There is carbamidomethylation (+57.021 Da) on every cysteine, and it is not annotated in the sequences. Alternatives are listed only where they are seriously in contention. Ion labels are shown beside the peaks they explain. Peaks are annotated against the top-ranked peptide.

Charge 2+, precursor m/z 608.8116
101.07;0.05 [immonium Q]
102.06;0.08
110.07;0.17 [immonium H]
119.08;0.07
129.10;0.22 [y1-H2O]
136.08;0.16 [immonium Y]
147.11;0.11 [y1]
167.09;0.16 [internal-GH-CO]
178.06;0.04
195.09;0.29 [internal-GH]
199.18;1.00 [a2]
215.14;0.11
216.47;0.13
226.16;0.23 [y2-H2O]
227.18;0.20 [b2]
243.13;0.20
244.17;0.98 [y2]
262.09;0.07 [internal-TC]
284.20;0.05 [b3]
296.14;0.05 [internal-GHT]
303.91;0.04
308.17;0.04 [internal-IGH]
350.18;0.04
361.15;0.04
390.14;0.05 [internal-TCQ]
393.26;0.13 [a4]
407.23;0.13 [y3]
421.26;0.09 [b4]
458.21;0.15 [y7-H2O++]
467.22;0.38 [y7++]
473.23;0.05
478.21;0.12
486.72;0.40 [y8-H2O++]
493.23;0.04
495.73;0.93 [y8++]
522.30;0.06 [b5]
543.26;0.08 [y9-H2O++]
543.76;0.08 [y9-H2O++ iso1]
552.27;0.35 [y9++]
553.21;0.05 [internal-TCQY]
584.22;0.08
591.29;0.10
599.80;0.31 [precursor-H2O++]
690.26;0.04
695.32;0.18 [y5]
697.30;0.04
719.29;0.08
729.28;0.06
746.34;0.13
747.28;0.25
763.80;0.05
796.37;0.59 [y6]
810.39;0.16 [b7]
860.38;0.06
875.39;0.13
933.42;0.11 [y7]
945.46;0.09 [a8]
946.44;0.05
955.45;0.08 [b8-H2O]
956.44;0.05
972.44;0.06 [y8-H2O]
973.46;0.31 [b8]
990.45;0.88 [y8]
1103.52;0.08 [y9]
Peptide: LIGHTCQYPK
Confidence in the match: 0.99
Molecular formula: C54H85N15O15S | Calculated monoisotopic mass: 1215.6070 Da | Error: +1.3 ppm | Intensity explained: 82% | Cleavages seen: 8 of 9 | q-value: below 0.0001 | Measured neutral mass: 1215.609 Da

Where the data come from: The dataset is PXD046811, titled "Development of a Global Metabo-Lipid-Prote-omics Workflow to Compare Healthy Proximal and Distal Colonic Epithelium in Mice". The sample under study is from Mus musculus. Cleavage enzyme: trypsin. How were the spectra acquired? On Q Exactive HF-X, using HCD.